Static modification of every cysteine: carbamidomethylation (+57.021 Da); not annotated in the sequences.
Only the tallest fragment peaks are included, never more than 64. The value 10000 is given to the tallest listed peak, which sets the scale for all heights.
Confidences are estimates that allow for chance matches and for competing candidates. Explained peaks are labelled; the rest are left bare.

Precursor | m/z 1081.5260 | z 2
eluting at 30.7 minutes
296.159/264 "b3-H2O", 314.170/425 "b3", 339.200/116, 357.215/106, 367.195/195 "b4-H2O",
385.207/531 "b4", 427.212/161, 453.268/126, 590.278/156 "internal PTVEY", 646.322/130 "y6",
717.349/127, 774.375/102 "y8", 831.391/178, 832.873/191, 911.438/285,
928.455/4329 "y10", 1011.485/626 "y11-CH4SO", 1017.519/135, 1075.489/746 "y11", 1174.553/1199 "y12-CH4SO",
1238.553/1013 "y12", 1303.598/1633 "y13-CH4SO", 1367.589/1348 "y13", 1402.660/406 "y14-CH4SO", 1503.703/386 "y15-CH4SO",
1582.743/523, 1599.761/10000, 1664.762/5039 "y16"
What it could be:
1) ELAALPTVEYM[+15.9949]PGGAGQNTAR [almost certain, 99%]
Modifications: oxidation on M11; Calculated monoisotopic mass: 2161.0474 Da; Mass error: -4.6 ppm; Bonds covered: 9 of 20; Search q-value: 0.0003; Source protein: Adenosine kinase (PPAR00522_LOCUS11291, A0A7S0YGI6); Residues: 53-73; Measured neutral mass: 2161.037 Da

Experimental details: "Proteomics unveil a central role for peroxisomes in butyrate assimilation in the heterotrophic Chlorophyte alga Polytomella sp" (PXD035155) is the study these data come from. Organism(s): Polytomella sp. SAG 198.80. The enzyme used for digestion was trypsin. Measured on Q Exactive HF.